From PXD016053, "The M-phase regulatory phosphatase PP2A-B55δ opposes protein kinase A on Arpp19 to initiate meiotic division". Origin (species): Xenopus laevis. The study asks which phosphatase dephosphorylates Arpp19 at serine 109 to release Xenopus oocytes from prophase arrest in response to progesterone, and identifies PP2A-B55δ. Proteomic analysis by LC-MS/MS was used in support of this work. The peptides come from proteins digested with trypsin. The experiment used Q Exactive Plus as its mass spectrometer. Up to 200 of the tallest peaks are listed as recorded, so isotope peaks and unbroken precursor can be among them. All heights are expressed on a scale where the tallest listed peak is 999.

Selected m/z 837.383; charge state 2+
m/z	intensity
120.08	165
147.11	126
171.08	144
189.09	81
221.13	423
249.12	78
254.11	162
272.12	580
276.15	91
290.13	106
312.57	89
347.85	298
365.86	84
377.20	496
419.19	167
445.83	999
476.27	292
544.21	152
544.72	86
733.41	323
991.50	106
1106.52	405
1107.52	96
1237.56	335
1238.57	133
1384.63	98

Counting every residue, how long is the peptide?
The peptide has 15 residues.

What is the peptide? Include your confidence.
STTFMDEEGSIVTEK (confidence 99%)

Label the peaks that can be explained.
147.11 y1, 276.15 y2, 377.20 y3, 476.27 y4, 733.41 y7, 991.50 y9, 1106.52 y10, 1237.56 y11, 1384.63 y12, 189.09 b2, 290.13 b3, 171.08 b2-H2O, 272.12 b3-H2O, 419.19 b4-H2O, 221.13 TF-CO internal, 249.12 TF internal, 120.08 F immonium, 1107.52 y10 isotope, 1238.57 y11 isotope